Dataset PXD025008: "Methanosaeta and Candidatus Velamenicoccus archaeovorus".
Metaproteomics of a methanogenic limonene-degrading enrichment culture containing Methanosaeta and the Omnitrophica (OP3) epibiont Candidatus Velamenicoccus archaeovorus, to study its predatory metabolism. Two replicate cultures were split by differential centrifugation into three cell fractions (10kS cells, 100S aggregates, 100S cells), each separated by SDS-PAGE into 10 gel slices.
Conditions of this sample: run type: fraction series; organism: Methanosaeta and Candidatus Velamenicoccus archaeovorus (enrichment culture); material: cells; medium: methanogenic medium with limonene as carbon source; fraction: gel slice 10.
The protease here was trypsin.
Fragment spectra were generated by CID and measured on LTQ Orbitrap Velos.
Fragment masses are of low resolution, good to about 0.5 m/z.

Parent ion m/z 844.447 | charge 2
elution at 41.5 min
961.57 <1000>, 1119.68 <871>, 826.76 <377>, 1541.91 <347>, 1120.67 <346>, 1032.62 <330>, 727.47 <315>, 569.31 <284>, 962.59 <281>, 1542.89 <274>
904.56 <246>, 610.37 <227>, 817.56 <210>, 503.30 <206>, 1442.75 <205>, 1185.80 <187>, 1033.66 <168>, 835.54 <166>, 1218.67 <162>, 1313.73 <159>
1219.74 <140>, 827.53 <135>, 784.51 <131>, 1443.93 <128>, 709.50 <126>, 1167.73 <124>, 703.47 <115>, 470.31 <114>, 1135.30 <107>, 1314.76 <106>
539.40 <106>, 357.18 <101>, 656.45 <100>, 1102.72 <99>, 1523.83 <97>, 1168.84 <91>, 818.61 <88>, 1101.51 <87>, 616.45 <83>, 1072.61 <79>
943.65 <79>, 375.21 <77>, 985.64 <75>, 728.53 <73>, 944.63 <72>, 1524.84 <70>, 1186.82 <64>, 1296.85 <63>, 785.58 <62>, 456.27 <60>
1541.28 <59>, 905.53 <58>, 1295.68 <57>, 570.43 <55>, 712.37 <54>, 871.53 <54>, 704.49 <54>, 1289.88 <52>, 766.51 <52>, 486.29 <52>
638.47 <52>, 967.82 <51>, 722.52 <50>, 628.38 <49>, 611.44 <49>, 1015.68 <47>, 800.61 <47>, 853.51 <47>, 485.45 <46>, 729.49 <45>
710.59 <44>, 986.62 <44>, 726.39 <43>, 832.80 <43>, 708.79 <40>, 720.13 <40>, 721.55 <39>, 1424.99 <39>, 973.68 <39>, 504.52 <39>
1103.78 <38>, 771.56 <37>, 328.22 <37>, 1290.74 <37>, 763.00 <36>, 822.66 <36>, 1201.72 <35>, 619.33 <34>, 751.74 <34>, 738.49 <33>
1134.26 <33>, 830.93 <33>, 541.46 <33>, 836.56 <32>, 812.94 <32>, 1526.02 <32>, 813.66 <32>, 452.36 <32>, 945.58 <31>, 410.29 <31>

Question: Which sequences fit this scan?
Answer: VLDAAVSAGSNSIQEVK (high, 99%)

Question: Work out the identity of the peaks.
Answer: b3 = 328.22; y3 = 375.21; b5-H2O = 452.36; b5 = 470.31; y4-H2O = 485.45; y4-NH3 = 486.29; y4 = 503.30; a6 = 541.46; b6 = 569.31; b6 13C = 570.43; y5 = 616.45; a7 = 628.38; b7-H2O = 638.47; b7 = 656.45; y6 = 703.47; y6 13C = 704.49; b8-H2O = 709.50; b8-H2O 13C = 710.59; b8 = 727.47; b8 13C = 728.53; y15(2+) = 738.49; b9-H2O = 766.51; b9 = 784.51; b9 13C = 785.58; y7 = 817.56; y7 13C = 818.61; prec-H2O(2+) = 835.54; b10-H2O = 853.51; b10 = 871.53; y8 = 904.56; y8 13C = 905.53; y9-H2O = 943.65; y9 = 961.57; y9 13C = 962.59; b11 = 985.64; b11 13C = 986.62; y10 = 1032.62; y10 13C = 1033.66; b12 = 1072.61; y11 = 1119.68; y11 13C = 1120.67; b13-H2O = 1167.73; b13-H2O 13C = 1168.84; b13 = 1185.80; b13 13C = 1186.82; y12-NH3 = 1201.72; y12 = 1218.67; y12 13C = 1219.74; y13 = 1289.88; y13 13C = 1290.74; b14-H2O = 1295.68; b14 = 1313.73; b14 13C = 1314.76; b15 = 1442.75; b15 13C = 1443.93; b16-H2O = 1523.83; b16 = 1541.91; b16 13C = 1542.89

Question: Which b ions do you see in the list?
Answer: b3, b5, b6, b7, b8, b9, b10, b11, b12, b13, b14, b15 and b16.